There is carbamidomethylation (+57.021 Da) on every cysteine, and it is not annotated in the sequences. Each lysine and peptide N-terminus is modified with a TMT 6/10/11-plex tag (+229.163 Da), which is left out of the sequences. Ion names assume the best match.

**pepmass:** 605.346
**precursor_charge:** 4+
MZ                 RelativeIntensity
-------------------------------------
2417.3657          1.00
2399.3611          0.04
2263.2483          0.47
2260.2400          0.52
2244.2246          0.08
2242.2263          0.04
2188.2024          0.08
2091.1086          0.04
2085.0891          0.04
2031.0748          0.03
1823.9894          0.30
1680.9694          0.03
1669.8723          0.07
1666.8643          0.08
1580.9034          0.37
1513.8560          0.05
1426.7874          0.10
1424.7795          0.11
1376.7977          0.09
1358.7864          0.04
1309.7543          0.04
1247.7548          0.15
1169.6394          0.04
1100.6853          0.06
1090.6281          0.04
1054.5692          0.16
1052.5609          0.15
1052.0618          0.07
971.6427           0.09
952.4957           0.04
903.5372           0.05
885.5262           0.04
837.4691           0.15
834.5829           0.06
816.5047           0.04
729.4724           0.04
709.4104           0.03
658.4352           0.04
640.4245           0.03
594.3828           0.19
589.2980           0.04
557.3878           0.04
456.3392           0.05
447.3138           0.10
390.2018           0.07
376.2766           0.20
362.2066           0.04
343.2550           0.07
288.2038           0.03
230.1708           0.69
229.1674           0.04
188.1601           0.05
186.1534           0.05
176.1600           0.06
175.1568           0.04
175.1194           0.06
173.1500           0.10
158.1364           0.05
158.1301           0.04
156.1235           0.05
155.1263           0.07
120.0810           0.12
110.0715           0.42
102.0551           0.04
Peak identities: immonium F 120.0810 | tag ion 230.1708 | a1 362.2066 | y1 376.2766 | b1 390.2018 | y2 447.3138 | b3 589.2980 | y3 594.3828 | y4 709.4104 | y6 837.4691 | y7 952.4957 | y8 1309.7543
First choice: CAQYKKDGADFAK (very likely)
Explained intensity: 22%
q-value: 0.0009
Measured neutral mass: 2417.355 Da
Order not shown by the fragments: A2-Q3, Y4-K5, G8-A9

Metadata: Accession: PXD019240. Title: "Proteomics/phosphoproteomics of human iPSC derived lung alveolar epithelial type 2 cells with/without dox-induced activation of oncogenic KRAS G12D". The sample was taken from Homo sapiens. Experimental condition: strain: iPSC line with NKX2-1 GFP and SFTPC tdTomato reporters; material: iPSC-derived alveolar epithelial type 2 cells; genotype: doxycycline-inducible KRAS G12D in AAVS1; extract: whole proteome; tmt mix: doxycycline vs vehicle. Enzyme: trypsin. Instrument: Q Exactive HF-X. The peak lists were processed by MaxQuant, which moves fragments of known charge to their 1+ m/z.